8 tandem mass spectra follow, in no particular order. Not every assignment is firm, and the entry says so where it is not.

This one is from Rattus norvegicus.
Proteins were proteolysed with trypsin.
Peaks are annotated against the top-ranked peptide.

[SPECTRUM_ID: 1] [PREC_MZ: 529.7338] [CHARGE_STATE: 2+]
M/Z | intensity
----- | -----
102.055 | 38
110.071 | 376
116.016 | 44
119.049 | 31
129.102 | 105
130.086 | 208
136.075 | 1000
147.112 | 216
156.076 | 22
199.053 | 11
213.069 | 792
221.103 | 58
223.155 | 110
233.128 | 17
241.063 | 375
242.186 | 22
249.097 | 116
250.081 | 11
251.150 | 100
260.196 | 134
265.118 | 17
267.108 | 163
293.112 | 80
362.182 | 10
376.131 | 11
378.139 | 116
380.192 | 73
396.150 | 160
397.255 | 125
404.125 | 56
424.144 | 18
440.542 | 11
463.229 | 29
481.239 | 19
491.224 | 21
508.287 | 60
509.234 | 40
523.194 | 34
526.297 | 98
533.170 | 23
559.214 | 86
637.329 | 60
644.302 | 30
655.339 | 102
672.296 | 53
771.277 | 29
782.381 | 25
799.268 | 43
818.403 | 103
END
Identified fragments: y1 +K = 147.11, y2 +I = 260.20, y3 +H = 397.26, y4 +E = 526.30, y5 +E = 655.34, y6 +Y = 818.40, b2 +C[+39.9949]P = 241.06, b3 +Y = 404.13, b4 +E = 533.17, b6 +EH = 799.27, y1-H2O = 129.10, y1-NH3 = 130.09, y2-H2O = 242.19, y4-H2O = 508.29, y5-H2O = 637.33, a1 = 116.02, a2 = 213.07, a3 = 376.13, a6 = 771.28, int(HI-CO) = 223.16, int(EH-H2O) = 249.10, int(HI) = 251.15, int(YE-CO) = 265.12, int(EH) = 267.11, int(YE) = 293.11, int(EHI-H2O) = 362.18, int(EEH-H2O) = 378.14, int(EHI) = 380.19, int(EEH) = 396.15, int(EEHI) = 509.23, int(YEEH) = 559.21, imm(E) = 102.06, imm(H) = 110.07, imm(Y) = 136.08
Candidate: C[+39.9949]PYEEHIK
Certainty: 75%
Close rivals: -

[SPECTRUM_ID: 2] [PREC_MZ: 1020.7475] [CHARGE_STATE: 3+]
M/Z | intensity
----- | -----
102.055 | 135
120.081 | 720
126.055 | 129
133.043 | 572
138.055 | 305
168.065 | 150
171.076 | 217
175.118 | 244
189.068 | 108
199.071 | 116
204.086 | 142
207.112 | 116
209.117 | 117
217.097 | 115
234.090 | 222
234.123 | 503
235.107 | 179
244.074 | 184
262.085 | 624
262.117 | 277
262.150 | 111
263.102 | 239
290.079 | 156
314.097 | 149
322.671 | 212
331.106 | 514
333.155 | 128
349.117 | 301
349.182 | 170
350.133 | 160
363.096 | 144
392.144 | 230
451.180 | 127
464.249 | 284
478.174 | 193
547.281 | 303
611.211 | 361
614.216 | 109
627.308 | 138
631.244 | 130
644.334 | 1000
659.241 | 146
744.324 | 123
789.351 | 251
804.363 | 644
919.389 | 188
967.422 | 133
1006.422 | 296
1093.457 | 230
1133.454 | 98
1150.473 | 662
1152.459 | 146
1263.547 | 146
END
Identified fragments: y1 +R = 175.12, y2 +S = 262.15, y3 +S = 349.18, y5 +PT = 547.28, y6 +P = 644.33, y6 2+ = 322.67, y7 +C[+57.0215] = 804.36, y8 +D = 919.39, y9 +S = 1006.42, y10 +S = 1093.46, y11 +G = 1150.47, b2 +[+57.0215]-GF = 262.12, b3 +A = 333.16, b8 = 789.35, y6-NH3 = 627.31, b7-NH3 = 659.24, a2 = 234.12, int(EC[+57.0215]-CO) = 262.09, int(EC[+57.0215]) = 290.08, int(C[+57.0215]SD) = 363.10, imm(E) = 102.06, imm(F) = 120.08, imm(C(cam)) = 133.04
Candidate: [+57.0215]-GFAGDGNLC[+57.0215]SDIDEC[+57.0215]ELGSSDC[+57.0215]PPTSSR
Certainty: 65%
Close rivals: -

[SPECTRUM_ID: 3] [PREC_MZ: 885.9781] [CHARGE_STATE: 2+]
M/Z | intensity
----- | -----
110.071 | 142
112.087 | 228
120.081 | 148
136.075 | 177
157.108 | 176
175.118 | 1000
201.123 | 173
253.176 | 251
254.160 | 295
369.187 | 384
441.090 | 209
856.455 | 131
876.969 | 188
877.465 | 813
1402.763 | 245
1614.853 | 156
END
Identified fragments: y1 +R = 175.12, y12 = 1402.76, y14 +PD = 1614.85, b2 +RP = 254.16, b3 +D = 369.19, y1-H2O = 157.11, precursor-H2O 2+ = 876.97, precursor-NH3 2+ = 877.47, int(TV) = 201.12, imm(R-NH3) = 112.09
Candidate: RPDVLQQLTVSIMDR
Certainty: 80%
Close rivals: -

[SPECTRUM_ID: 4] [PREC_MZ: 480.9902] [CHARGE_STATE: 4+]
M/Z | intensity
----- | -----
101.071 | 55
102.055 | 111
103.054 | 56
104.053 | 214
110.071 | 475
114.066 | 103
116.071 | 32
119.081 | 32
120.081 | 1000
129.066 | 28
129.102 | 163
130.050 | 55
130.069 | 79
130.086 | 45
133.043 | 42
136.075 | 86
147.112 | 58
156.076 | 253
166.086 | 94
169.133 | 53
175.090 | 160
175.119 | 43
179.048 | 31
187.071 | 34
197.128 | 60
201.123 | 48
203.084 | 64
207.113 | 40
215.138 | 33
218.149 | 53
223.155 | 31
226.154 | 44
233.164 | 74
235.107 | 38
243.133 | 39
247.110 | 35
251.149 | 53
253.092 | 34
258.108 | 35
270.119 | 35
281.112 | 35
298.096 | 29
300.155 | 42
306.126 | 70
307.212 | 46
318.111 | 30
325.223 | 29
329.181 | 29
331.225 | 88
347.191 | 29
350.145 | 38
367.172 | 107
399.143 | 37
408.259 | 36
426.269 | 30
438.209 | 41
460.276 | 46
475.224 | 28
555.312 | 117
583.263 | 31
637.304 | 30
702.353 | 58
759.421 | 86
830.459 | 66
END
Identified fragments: y1 +H = 156.08, y2 +N = 270.12, y3 +P = 367.17, y4 +A = 438.21, y6 +AQ = 637.30, b2 +KP = 226.15, b3 +V = 325.22, b4 +T = 426.27, b5 +E = 555.31, y2-NH3 = 253.09, y3-NH3 = 350.15, b3-H2O = 307.21, b4-H2O = 408.26, int(PV-CO) = 169.13, int(PV) = 197.13, int(VT) = 201.12, int(HL-CO) = 223.16, int(HL) = 251.15, int(C[+57.0215]H) = 298.10, int(TC[+57.0215]H) = 399.14, imm(Q) = 101.07, imm(E) = 102.06, imm(H) = 110.07, imm(F) = 120.08, imm(C(cam)) = 133.04
Candidate: KPVTEFATC[+57.0215]HLAQAPNH
Certainty: 99%
Close rivals: -
Calculated mass: 1919.9312 Da
Peptide ends: one end was not made by the enzyme

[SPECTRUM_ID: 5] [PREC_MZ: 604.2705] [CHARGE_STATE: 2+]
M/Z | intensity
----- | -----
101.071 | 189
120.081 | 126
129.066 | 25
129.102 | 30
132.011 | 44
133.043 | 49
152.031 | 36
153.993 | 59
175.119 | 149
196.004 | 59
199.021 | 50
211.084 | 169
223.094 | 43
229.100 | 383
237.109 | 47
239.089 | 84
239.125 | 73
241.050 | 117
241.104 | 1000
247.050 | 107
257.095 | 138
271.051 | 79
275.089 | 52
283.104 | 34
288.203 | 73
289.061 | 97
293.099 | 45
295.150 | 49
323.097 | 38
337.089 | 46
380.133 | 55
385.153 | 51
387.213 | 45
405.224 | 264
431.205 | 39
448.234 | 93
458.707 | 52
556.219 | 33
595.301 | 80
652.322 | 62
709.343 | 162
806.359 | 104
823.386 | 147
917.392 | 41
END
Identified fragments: y1 +R = 175.12, y2 +L = 288.20, y3 +C[+57.0215] = 448.23, y4 +F = 595.30, y5 +G = 652.32, y6 +G = 709.34, y7 +N = 823.39, b2 +C[+39.9949]L = 257.10, b3 +Q = 385.15, b5 +NG = 556.22, y3-NH3 = 431.21, y7-NH3 = 806.36, a2 = 229.10, imm(Q) = 101.07, imm(F) = 120.08, imm(C(cam)) = 133.04
Candidate: C[+39.9949]LQNGGFC[+57.0215]LR
Certainty: 75%
Close rivals: -

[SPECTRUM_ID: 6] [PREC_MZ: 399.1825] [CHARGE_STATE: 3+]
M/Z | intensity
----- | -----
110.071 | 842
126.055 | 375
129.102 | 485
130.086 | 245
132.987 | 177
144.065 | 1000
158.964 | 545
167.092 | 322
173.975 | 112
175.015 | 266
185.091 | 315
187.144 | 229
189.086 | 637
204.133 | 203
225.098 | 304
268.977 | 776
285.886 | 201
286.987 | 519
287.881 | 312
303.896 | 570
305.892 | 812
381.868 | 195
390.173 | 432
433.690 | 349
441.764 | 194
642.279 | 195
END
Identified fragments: y2 +GK = 204.13, y5 +EDH[+57.0215] = 642.28, y6 2+ +H = 390.17, y7 2+ +S = 433.69, y1-H2O = 129.10, y1-NH3 = 130.09, a2 = 189.09, imm(H) = 110.07
Candidate: DTLSHEDH[+57.0215]GK
Certainty: 25%
Close rivals: DTLSHE[+57.0215]DHGK 5%; DTLSHED[+57.0215]HGK 5%
The doubt is over which residue is modified.

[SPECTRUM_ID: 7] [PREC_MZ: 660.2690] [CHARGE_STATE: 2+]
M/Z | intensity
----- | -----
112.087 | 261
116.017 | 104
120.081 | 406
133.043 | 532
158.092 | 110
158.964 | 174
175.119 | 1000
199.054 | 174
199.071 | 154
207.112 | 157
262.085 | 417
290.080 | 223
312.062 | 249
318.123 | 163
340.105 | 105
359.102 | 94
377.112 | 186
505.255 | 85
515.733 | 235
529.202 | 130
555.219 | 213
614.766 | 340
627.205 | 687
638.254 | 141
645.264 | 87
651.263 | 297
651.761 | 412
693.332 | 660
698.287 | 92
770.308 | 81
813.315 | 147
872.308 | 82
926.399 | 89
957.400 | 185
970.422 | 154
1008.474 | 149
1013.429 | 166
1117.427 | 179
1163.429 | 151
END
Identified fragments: y1 +R = 175.12, y4 +GLC[+57.0215] = 505.26, y6 +ST = 693.33, y9 2+ +SLD[+21.9819] = 515.73, b2 +C[+57.0215]E = 290.08, b3 +S = 377.11, b5 +LD[+21.9819] = 627.21, b8 +STG = 872.31, y1-NH3 = 158.09, y2-NH3 = 318.12, y7-NH3 = 813.32, y8-NH3 = 926.40, y9-NH3 = 1013.43, b3-H2O = 359.10, a1 = 133.04, a2 = 262.09, precursor-H2O 2+ = 651.26, precursor-NH3 2+ = 651.76, imm(R-NH3) = 112.09
Candidate: C[+57.0215]ESLDSTGLC[+57.0215]R and a sodium ion in place of a proton (+21.982 Da), position not fixed by the fragments
Certainty: 90%
Close rivals: -

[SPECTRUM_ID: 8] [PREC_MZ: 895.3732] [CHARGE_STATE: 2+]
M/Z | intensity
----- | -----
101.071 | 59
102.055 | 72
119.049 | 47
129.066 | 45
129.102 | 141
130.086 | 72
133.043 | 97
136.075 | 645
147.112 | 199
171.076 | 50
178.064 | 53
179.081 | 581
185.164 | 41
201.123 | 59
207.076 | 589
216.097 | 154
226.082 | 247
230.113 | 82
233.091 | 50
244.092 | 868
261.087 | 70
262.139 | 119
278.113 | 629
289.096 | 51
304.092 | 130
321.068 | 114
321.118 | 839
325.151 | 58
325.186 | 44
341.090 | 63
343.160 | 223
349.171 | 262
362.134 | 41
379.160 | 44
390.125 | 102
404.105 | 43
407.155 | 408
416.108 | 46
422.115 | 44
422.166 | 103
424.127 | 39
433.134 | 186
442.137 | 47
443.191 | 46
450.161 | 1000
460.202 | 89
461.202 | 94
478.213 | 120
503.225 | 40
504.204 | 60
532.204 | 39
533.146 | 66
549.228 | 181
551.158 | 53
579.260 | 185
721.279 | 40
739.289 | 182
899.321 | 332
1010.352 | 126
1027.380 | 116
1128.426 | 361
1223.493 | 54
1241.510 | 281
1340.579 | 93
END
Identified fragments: y1 +K = 147.11, y2 +D = 262.14, y3 +S = 349.17, y4 +E = 478.21, y5 +T = 579.26, y6 +C[+57.0215] = 739.29, y7 +C[+57.0215] = 899.32, y8 +Q = 1027.38, y9 +T = 1128.43, y10 +L = 1241.51, y11 +V = 1340.58, b1 +[+43.0058]-Y = 207.08, b2 +N = 321.12, b3 +E = 450.16, b4 +V = 549.23, y1-H2O = 129.10, y1-NH3 = 130.09, y4-H2O = 460.20, y6-H2O = 721.28, y8-NH3 = 1010.35, y10-H2O = 1223.49, b2-NH3 = 304.09, b3-NH3 = 433.13, b4-NH3 = 532.20, a1 = 179.08, a3 = 422.17, int(NE-CO) = 216.10, int(NE-H2O) = 226.08, int(TQ) = 230.11, int(NE) = 244.09, int(QC[+57.0215]) = 289.10, int(C[+57.0215]C[+57.0215]) = 321.07, int(NEV-H2O) = 325.15, int(NEV) = 343.16, int(C[+57.0215]C[+57.0215]T-H2O) = 404.11, int(C[+57.0215]C[+57.0215]T) = 422.12, int(LTQC[+57.0215]) = 503.23, int(C[+57.0215]C[+57.0215]TE) = 551.16, imm(Q) = 101.07, imm(E) = 102.06, imm(C(cam)) = 133.04, imm(Y) = 136.08
Candidate: [+43.0058]-YNEVLTQC[+57.0215]C[+57.0215]TESDK
Certainty: 80%
Close rivals: -